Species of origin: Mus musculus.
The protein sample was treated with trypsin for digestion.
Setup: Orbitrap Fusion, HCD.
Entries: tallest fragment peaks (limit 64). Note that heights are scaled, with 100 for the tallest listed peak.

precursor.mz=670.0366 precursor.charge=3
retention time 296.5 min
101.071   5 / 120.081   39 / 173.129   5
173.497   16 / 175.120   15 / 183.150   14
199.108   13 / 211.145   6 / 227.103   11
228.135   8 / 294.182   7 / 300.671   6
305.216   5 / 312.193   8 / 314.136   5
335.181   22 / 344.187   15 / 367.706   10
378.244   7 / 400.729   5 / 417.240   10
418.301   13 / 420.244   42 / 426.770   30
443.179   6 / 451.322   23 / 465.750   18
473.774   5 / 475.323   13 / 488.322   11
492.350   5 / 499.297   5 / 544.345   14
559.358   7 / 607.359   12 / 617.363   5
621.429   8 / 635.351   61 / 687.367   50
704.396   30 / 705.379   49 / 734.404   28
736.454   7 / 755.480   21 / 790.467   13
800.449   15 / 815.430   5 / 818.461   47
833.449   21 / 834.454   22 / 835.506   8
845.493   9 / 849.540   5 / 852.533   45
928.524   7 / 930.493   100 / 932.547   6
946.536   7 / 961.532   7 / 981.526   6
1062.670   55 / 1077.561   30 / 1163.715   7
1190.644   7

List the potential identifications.
* (+304.21)-DPTSLLFPESELSIR | firm

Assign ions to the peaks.
F immonium	120.081
y1	175.120
int. PT	199.108
int. PE	227.103
y5-NH3^2	300.671
tag ion	305.216
int. PES	314.136
y6-NH3^2	344.187
b1	420.244
int. PESE	443.179
y8^2	465.750
y4	488.322
y5	617.363
b4-H2O	687.367
y6	704.396
b4	705.379
a5	790.467
b5-H2O	800.449
y7-H2O	815.430
b5	818.461
y8	930.493
y9	1077.561
y10	1190.644

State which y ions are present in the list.
y1, y4, y5, y6, y8, y9 and y10.

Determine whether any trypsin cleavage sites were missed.
There are none.

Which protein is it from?
Zinc transporter ZIP11 (Slc39a11, Q8BWY7), residues 128 to 142.

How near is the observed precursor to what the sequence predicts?
The error is +1.5 ppm, given a calculated m/z of 670.0356.